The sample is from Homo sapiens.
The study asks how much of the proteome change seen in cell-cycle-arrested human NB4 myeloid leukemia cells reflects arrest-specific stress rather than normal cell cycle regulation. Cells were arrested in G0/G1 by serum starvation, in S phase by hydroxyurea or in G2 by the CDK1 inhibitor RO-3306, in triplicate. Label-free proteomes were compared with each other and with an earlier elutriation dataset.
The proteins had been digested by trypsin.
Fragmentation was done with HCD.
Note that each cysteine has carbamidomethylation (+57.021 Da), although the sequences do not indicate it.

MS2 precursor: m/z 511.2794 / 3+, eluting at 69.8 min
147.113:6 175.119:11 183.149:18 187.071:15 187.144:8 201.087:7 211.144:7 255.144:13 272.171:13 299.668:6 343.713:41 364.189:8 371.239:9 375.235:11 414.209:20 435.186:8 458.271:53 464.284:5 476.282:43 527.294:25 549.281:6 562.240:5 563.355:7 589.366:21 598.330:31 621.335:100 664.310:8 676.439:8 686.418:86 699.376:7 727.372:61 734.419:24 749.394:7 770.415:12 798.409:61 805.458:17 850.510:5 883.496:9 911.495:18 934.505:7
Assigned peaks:
* 621.335 = y5
* 727.372 = b7
* 798.409 = b8
* 458.271 = y4
* 598.330 = b6
* 527.294 = b5
* 734.419 = y6
* 414.209 = b4
* 911.495 = b9
* 805.458 = y7
* 187.071 = AD internal
* 272.171 = y2
* 255.144 = y2-NH3
* 770.415 = a8
* 175.119 = y1
* 371.239 = y3
* 883.496 = a9
* 364.189 = b7²⁺
* 699.376 = a7
* 934.505 = y8
* 201.087 = AE internal
* 299.668 = b6²⁺
First choice: RAADIAEALYSVPR
Confidence in the match: 99%
Mods: none; Calculated mass: 1530.8154 Da; Cleavages seen: 10 of 13; Stretches of unproven order: R1-D4